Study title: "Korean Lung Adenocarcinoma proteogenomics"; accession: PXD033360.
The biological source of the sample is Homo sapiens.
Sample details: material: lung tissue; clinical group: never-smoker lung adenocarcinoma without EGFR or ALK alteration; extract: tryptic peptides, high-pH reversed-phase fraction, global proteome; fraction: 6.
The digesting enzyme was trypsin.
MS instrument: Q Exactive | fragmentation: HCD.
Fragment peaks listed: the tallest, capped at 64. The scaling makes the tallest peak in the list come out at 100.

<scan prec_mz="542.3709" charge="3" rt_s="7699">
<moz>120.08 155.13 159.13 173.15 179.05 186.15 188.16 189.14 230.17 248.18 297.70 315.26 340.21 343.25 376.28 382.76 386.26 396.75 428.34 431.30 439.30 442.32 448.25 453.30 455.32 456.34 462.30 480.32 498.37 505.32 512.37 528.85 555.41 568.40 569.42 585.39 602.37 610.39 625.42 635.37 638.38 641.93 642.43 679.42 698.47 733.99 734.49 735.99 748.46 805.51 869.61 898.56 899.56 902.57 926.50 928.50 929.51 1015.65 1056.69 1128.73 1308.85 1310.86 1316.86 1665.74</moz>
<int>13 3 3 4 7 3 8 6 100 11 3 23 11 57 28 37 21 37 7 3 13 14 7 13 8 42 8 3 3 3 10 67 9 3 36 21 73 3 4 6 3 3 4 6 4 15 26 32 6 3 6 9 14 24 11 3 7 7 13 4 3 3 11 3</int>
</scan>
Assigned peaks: y1 +K[TMT6plex] = 376.28, y5 = 1056.69, y5++ = 528.85, y6++ +I = 585.39, y7++ +L = 641.93, b1 +[TMT6plex]-L = 343.25, b2 +L = 456.34, b3 +I = 569.42, b7++ = 625.42, y2-H2O = 455.32, a1 = 315.26, a2 = 428.34, whole tag = 230.17, y7++ 13C = 642.43
Possible sequences:
  [TMT6plex]-LLIK[TMT6plex]EPPK[TMT6plex]	moderate, 80%
  something else	very weak, 20%
Observed mass: 1624.091 Da